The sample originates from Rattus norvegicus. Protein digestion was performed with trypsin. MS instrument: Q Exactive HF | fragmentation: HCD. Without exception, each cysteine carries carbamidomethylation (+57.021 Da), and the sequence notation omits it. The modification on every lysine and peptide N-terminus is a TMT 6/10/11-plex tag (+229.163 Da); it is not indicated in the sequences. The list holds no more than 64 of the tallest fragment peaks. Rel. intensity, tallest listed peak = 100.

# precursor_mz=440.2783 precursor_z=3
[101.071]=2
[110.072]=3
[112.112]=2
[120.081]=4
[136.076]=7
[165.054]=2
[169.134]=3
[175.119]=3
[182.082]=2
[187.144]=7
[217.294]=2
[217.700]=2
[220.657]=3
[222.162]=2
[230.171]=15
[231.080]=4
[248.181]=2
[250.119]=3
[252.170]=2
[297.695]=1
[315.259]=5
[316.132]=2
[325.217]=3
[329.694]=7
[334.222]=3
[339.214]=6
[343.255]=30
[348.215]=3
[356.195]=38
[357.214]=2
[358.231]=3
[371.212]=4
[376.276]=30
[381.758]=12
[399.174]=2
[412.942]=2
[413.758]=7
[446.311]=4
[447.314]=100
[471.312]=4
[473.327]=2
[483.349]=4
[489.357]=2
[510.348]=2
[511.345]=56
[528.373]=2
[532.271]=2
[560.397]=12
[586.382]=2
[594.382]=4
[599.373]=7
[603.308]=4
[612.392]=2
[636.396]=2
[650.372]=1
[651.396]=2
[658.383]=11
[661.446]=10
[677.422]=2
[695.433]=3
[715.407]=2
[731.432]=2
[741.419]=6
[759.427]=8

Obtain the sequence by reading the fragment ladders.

The precursor at m/z 440.2783, charge 3+, has a neutral mass of 1317.813 Da.

y ions in order from the C-terminus, measured from water plus a proton (19.018):
y1 376.276: +357.258 = K(+229.16)
y2 447.314: +71.038 = A
y3 560.397: +113.083 = L/I
y4 661.446: +101.049 = T
Delta (MH+ - last y): 657.37 = a gap (residues unknown)

In the b series, reading runs from the N-terminus and begins at a proton (1.007):
b1 343.255: +342.248 = L/I with the terminal +229.16
b3 511.345: +168.090 = a gap consistent with A + P
b4 658.383: +147.038 = M(+15.99)
b5 759.427: +101.044 = T
The gap from the last b ion to the whole peptide (MH+, less water) is 541.38, which corresponds to a gap (residues unknown)

Together the steps give L{168.090}M(ox)TLAK, with each open stretch written as its mass. L is written for L/I.

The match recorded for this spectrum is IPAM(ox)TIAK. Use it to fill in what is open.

168.090: PA, 168.090 by calculation
Its calculated mass is 1317.810 Da, and the precursor gives 1317.813.

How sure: almost certain, 99%
Annotated peaks: 230.171 = tag ion | 315.259 = a1 | 316.132 = internal PAM(ox) | 343.255 = b1 | 376.276 = y1 | 447.314 = y2 | 483.349 = a3 | 511.345 = b3 | 560.397 = y3 | 594.382 = b4-CH4SO | 658.383 = b4 | 661.446 = y4 | 695.433 = b5-CH4SO | 731.432 = a5 | 741.419 = b5-H2O | 759.427 = b5